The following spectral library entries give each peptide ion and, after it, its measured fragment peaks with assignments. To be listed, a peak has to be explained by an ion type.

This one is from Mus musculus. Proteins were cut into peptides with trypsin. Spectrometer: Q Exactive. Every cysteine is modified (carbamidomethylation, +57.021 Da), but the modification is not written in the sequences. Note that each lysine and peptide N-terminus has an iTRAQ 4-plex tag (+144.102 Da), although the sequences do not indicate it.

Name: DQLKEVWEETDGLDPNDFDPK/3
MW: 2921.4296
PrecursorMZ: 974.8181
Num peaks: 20
120.081 6 immonium F
145.109 16 whole tag
159.092 6 immonium W
212.103 4 PN internal
260.136 6 b1
291.214 25 y1
327.129 6 DPN internal
388.194 5 b2
388.267 100 y2
451.763 18 b5^2+
473.282 3 a3
501.295 9 b6^2+
589.225 4 PNDFD internal
594.337 4 b7^2+
658.860 6 b8^2+
773.476 7 b4
874.524 3 a5
902.518 16 b5
976.479 3 y7
1001.588 9 b6
Certainty: very high

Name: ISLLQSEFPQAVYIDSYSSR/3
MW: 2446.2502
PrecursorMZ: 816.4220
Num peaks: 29
101.071 14 immonium Q
102.055 13 immonium E
120.081 100 immonium F
136.076 63 immonium Y
145.108 48 whole tag
158.093 12 y1-NH3
175.119 52 y1
201.123 15 SL internal
226.118 82 PQ internal
297.155 57 PQA internal
345.225 23 b2
430.312 20 a3
440.298 17 b3-H2O
458.309 85 b3
543.398 14 a4
571.394 72 b4
599.279 87 y5
699.453 51 b5
714.306 40 y6
768.476 25 b6-H2O
786.487 22 b6
827.389 38 y7
897.517 41 b7-H2O
915.528 50 b7
990.453 77 y8
1062.596 31 b8
1089.521 36 y9
1160.556 36 y10
1385.670 27 y12
Certainty: very high

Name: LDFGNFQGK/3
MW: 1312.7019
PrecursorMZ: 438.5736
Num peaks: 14
101.071 6 immonium Q
120.081 60 immonium F
145.108 44 whole tag
230.198 5 a1
258.193 13 b1
291.215 100 y1
348.236 27 y2
373.220 16 b2
459.268 15 y3-NH3
492.294 10 a3
520.289 9 b3
549.315 21 a4
577.311 7 b4
691.354 13 b5
Certainty: very high